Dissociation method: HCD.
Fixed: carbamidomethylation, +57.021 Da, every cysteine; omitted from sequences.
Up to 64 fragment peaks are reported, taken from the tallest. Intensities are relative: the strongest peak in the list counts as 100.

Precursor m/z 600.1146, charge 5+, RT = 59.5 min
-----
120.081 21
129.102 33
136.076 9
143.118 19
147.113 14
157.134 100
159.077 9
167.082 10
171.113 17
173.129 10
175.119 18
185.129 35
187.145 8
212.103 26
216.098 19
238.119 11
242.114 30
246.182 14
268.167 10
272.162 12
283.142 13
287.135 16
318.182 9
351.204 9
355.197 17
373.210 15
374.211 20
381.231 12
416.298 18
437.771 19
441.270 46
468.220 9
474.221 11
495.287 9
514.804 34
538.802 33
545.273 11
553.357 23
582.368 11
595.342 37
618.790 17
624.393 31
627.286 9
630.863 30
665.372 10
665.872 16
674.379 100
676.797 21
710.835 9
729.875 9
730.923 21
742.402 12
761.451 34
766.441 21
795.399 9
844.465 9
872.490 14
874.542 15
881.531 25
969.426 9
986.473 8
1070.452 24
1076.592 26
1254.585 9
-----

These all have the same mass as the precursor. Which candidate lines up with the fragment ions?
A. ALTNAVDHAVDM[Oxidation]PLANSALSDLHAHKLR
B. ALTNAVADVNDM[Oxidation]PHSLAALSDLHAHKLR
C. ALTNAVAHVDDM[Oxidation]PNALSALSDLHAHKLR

Select C (ALTNAVAHVDDM[Oxidation]PNALSALSDLHAHKLR). b and y ion matches: 16 for A, 15 for B and 18 for C.

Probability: 99%
Fragment annotation: 143.118 is internal AV-CO, 157.134 is a2, 159.077 is internal SA, 171.113 is internal AV, 175.119 is y1, 185.129 is b2, 212.103 is internal PN, 216.098 is internal TN, 268.167 is b3-H2O, 272.162 is internal ALS, 283.142 is internal PNA, 287.135 is internal TNA, 381.231 is y6++, 416.298 is y3, 437.771 is y7++, 495.287 is y8++, 538.802 is y9++, 545.273 is b11-H2O++, 553.357 is y4, 595.342 is y10++, 618.790 is b12-H2O++, 624.393 is y5, 630.863 is y11++, 665.372 is y12-H2O++, 665.872 is y12-NH3++, 674.379 is y12++, 730.923 is y13++, 761.451 is y6, 766.441 is y14++, 874.542 is y7, 1076.592 is y9, 1254.585 is b12